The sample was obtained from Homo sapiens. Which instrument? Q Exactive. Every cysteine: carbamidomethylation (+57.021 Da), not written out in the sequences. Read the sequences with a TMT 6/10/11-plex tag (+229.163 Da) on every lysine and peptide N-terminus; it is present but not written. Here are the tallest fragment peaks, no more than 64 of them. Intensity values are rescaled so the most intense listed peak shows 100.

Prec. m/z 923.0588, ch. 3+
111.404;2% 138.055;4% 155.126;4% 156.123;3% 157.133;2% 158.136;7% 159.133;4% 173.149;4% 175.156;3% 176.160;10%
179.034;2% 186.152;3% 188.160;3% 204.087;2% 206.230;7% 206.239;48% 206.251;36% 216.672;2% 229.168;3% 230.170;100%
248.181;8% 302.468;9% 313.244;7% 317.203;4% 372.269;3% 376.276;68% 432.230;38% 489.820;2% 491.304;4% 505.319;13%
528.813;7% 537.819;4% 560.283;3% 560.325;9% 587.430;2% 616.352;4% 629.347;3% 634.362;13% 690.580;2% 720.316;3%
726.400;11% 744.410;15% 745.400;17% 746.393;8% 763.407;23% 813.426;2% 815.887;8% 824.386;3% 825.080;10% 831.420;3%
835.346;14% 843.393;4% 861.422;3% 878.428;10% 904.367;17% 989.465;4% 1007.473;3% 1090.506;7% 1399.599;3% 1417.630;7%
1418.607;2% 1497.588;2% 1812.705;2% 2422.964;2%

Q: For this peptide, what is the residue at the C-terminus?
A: That is lysine (K).

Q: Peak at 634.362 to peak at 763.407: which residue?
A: Here the gap is 129.045, a match for glutamate (E) with its residue mass of 129.043.

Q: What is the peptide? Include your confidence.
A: KRS[Phospho]EDES[Phospho]ET[Phospho]EDEEEK (prob. 0.99)

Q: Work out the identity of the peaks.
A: 230.170 -> tag ion; 372.269 -> b2^2; 376.276 -> y1; 505.319 -> y2; 528.813 -> b5-H3PO4^2; 587.430 -> b1; 616.352 -> y3-H2O; 634.362 -> y3; 745.400 -> y4-H2O; 746.393 -> y4-H2O+i; 763.407 -> y4; 878.428 -> y5; 989.465 -> y6-H2O; 1007.473 -> y6; 1090.506 -> y7-H3PO4